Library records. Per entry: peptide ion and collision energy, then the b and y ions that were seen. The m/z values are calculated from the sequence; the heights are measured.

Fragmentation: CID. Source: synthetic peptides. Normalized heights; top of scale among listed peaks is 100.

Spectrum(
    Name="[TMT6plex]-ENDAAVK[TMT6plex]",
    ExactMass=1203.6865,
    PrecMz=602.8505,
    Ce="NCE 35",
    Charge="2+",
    mass=np.array([846.488, 829.425, 732.445, 730.357, 659.320, 617.418, 588.283, 546.381, 475.344, 473.256, 376.276, 359.213]),
    int=np.array([16, 22, 8, 21, 10, 87, 100, 18, 17, 9, 38, 16]),
    ann=["y6+", "b6+", "y5+", "b5+", "b4+", "y4+", "b3+", "y3+", "y2+", "b2+", "y1+", "b1+"]
)

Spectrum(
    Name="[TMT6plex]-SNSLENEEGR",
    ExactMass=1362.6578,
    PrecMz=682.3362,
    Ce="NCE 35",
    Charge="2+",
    mass=np.array([1189.553, 1132.532, 1047.470, 1003.489, 933.427, 874.447, 846.395, 760.404, 733.311, 631.361, 604.269, 518.277, 490.226, 431.245, 361.183, 317.202, 232.140]),
    int=np.array([26, 99, 26, 78, 23, 29, 18, 100, 16, 38, 69, 23, 14, 14, 38, 11, 40]),
    ann=["b9+", "b8+", "y9+", "b7+", "y8+", "b6+", "y7+", "b5+", "y6+", "b4+", "y5+", "b3+", "y4+", "b2+", "y3+", "b1+", "y2+"]
)

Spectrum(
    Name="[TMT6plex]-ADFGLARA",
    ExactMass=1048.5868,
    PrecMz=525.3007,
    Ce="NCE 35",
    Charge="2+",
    mass=np.array([804.445, 749.394, 733.408, 634.367, 620.324, 563.303, 487.299, 480.777, 430.277, 416.234, 317.193, 301.207]),
    int=np.array([15, 9, 26, 100, 13, 12, 4, 36, 1, 94, 2, 5]),
    ann=["b6+", "y7+", "b5+", "y6+", "b4+", "b3+", "y5+", "b7++", "y4+", "b2+", "y3+", "b1+"]
)

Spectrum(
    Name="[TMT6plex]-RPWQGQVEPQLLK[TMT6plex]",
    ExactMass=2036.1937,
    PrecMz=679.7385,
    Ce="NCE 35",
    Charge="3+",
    mass=np.array([1210.653, 1081.610, 1055.666, 982.542, 956.598, 854.483, 831.470, 827.555, 826.472, 797.462, 777.946, 774.928, 730.502, 718.386, 684.906, 669.403, 654.357, 620.877, 605.830, 602.444, 592.366, 541.309, 528.337, 491.775, 489.360, 483.324, 427.745, 414.281, 386.271, 376.276, 365.755]),
    int=np.array([15, 4, 1, 3, 8, 3, 6, 58, 6, 3, 1, 14, 6, 18, 8, 12, 12, 3, 100, 23, 21, 12, 3, 18, 22, 3, 3, 17, 3, 35, 1]),
    ann=["b8+", "b7+", "y7+", "b6+", "y6+", "b5+", "b12++", "y5+", "y12++", "b4+", "y11++", "b11++", "y4+", "b10++", "y10++", "b3+", "b9++", "y9++", "b8++", "y3+", "y8++", "b7++", "y7++", "b6++", "y2+", "b2+", "b5++", "y5++", "b1+", "y1+", "y4++"]
)

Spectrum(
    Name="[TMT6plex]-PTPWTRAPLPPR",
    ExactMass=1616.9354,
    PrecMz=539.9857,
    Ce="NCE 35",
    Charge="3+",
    mass=np.array([812.450, 722.419, 711.403, 673.893, 650.398, 646.367, 625.366, 595.843, 579.361, 568.824, 547.317, 525.323, 520.298, 484.779, 482.309, 454.277, 428.271, 403.753, 369.224, 327.223, 325.703, 290.184, 272.172, 175.119]),
    int=np.array([6, 41, 18, 16, 34, 6, 100, 17, 51, 8, 5, 54, 31, 34, 14, 6, 16, 3, 15, 1, 2, 7, 4, 9]),
    ann=["b5+", "b11++", "b4+", "b10++", "y6+", "y11++", "b9++", "y10++", "y5+", "b8++", "y9++", "b3+", "b7++", "b6++", "y4+", "y8++", "b2+", "y7++", "y3+", "b1+", "y6++", "y5++", "y2+", "y1+"]
)

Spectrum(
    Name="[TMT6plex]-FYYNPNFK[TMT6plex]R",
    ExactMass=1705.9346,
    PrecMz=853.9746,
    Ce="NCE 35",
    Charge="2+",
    mass=np.array([1532.830, 1330.711, 1175.572, 1167.647, 1028.504, 1004.584, 890.541, 817.408, 793.488, 766.919, 703.365, 679.445, 665.859, 584.327, 540.302, 532.377, 502.796, 445.774, 377.239]),
    int=np.array([34, 61, 9, 45, 12, 36, 72, 100, 1, 19, 37, 9, 16, 1, 42, 6, 4, 3, 37]),
    ann=["b8+", "y8+", "b7+", "y7+", "b6+", "y6+", "y5+", "b4+", "y4+", "b8++", "b3+", "y3+", "y8++", "y7++", "b2+", "y2+", "y6++", "y5++", "b1+"]
)

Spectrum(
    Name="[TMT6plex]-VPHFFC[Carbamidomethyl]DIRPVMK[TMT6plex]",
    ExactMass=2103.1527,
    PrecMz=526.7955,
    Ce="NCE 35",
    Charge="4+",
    mass=np.array([771.412, 710.419, 703.437, 701.369, 697.878, 624.344, 623.318, 592.648, 576.969, 566.776, 563.350, 544.328, 514.611, 509.263, 507.316, 500.266, 486.815, 467.915, 465.588, 430.273, 429.247, 426.291, 416.565, 376.276, 355.713, 352.222, 329.239, 282.179]),
    int=np.array([34, 3, 8, 2, 54, 57, 3, 2, 1, 53, 29, 16, 8, 6, 4, 2, 100, 4, 1, 3, 10, 8, 1, 3, 17, 1, 12, 27]),
    ann=["y10++", "b4+", "y4+", "b9++", "y9++", "y8++", "b8++", "y12+++", "b12+++", "b7++", "b3+", "y7++", "y10+++", "b6++", "y2+", "b10+++", "y6++", "b9+++", "y9+++", "y5++", "b5++", "b2+", "y8+++", "y1+", "b4++", "y4++", "b1+", "b3++"]
)

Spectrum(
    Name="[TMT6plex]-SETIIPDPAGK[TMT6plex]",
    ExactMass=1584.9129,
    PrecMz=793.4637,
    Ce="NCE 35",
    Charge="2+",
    mass=np.array([1269.725, 1140.683, 1039.635, 926.551, 813.467, 716.414, 660.377, 601.387, 547.292, 504.334, 463.779, 446.245, 317.202]),
    int=np.array([2, 11, 8, 100, 2, 6, 87, 5, 56, 1, 1, 18, 4]),
    ann=["y10+", "y9+", "y8+", "y7+", "y6+", "y5+", "b4+", "y4+", "b3+", "y3+", "y7++", "b2+", "b1+"]
)

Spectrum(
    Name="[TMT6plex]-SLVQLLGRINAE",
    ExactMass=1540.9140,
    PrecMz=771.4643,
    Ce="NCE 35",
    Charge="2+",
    mass=np.array([1225.726, 1209.788, 1112.642, 1096.704, 1013.574, 940.603, 885.515, 883.581, 697.938, 662.419, 659.347, 657.413, 613.367, 605.398, 602.326, 556.825, 548.856, 529.355, 507.291, 443.261, 430.286, 386.719, 317.202]),
    int=np.array([7, 1, 13, 3, 22, 10, 35, 40, 23, 3, 100, 94, 24, 2, 11, 2, 43, 46, 2, 3, 45, 3, 27]),
    ann=["y11+", "b9+", "y10+", "b8+", "y9+", "b7+", "y8+", "b6+", "b11++", "b10++", "y6+", "b4+", "y11++", "b9++", "y5+", "y10++", "b8++", "b3+", "y9++", "y8++", "b2+", "y7++", "b1+"]
)